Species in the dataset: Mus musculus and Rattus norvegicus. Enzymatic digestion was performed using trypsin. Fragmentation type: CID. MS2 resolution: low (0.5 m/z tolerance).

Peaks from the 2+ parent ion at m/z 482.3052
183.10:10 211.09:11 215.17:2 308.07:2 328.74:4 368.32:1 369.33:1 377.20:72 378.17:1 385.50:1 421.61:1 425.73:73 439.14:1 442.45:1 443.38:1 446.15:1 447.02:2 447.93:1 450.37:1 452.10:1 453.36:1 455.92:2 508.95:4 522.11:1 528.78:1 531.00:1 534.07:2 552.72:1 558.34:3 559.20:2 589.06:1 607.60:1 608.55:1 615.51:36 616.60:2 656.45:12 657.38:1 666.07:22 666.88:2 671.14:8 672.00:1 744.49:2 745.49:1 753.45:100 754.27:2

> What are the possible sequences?
LPPPAISLR, very strong

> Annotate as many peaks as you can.
a2 183.10, b2 211.09, b3 308.07, y6++ 328.74, y7++ 377.20, y8++ 425.73, y6 656.45, y6 M+1 657.38, y7 753.45, y7 M+1 754.27

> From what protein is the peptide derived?
SH3 and multiple ankyrin repeat domains protein 1 (Shank1, D3YZU1, Mus musculus), residues 777 to 785; the same sequence is also encoded elsewhere (other genes: 1).

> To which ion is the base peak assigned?
The identity of the m/z 753.45 peak is y7: the last 7 residues (PPAISLR), charge 1+.

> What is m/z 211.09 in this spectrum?
The ion b2 accounts for m/z 211.09: the first 2 residues (LP), charge 1+.

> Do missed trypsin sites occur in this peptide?
No, none.